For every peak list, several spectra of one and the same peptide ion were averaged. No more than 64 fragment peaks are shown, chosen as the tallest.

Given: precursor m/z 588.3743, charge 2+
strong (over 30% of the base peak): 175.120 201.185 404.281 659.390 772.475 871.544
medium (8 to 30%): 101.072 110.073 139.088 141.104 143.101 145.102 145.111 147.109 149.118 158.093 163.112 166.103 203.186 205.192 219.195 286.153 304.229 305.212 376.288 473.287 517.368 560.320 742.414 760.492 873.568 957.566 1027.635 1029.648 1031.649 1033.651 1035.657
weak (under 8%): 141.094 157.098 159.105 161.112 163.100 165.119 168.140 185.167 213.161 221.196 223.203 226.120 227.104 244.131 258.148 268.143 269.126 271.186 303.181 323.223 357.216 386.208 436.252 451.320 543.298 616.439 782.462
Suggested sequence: (+304.21)-VIVSGLQR
ID confidence: almost certain, 99%
Formula: C45[13C]7H94N15[15N]O14
Calculated mass: 1174.7341 Da
Cleavages seen: 7 of 7
From protein: Multidrug resistance protein MdtE (mdtE, P37636)
Order not shown by the fragments: none
Peaks accounted for:
101.07  immonium Q
158.09  y1-NH3
175.12  y1
226.12  int VSG-H2O
244.13  int VSG
258.15  int SGL
286.15  y2-NH3
303.18  y2
305.21  tag ion
357.22  int IVSG
376.29  a1
386.21  int SGLQ
404.28  b1
473.29  y4
517.37  b2
543.30  y5-NH3
560.32  y5
616.44  b3
659.39  y6
760.49  b5
772.48  y7

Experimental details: Derived from Escherichia coli. Fragmentation | HCD.